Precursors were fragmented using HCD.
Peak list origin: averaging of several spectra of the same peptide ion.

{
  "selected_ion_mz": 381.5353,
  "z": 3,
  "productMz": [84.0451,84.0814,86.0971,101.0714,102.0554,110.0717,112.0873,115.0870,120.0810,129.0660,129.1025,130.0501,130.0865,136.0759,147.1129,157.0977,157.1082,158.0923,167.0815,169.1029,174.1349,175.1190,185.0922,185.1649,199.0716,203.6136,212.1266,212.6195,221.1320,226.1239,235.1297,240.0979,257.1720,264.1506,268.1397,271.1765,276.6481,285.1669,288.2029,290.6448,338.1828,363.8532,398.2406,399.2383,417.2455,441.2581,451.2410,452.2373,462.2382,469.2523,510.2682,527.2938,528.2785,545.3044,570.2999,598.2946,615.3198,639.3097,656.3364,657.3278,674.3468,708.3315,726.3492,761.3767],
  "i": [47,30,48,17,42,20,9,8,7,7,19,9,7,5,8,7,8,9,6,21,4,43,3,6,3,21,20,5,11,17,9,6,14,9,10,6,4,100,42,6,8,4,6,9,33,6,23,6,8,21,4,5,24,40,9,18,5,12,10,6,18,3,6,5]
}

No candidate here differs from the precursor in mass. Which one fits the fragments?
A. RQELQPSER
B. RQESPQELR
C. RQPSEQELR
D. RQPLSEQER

Chosen: C (RQPSEQELR).

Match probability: 99%
Assigned peaks: 175.1190: y1 +R, 288.2029: y2 +L, 417.2455: y3 +E, 545.3044: y4 +Q, 674.3468: y5 +E, 761.3767: y6 +S, 285.1669: b2 +RQ, 469.2523: b4 +PS, 235.1297: b4²⁺, 598.2946: b5 +E, 726.3492: b6 +Q, 157.1082: y1-H2O, 158.0923: y1-NH3, 271.1765: y2-NH3, 399.2383: y3-H2O, 527.2938: y4-H2O, 528.2785: y4-NH3, 264.1506: y4-H2O²⁺, 656.3364: y5-H2O, 268.1397: b2-NH3, 451.2410: b4-H2O, 226.1239: b4-H2O²⁺, 290.6448: b5-H2O²⁺, 257.1720: a2, 441.2581: a4, 570.2999: a5, 157.0977: PS-CO internal, 167.0815: PS-H2O internal, 185.0922: PS internal, 84.0451: immonium E-H2O, 86.0971: immonium L/I, 101.0714: immonium Q, 102.0554: immonium E, 112.0873: immonium R-NH3, 452.2373: b4-H2O 13C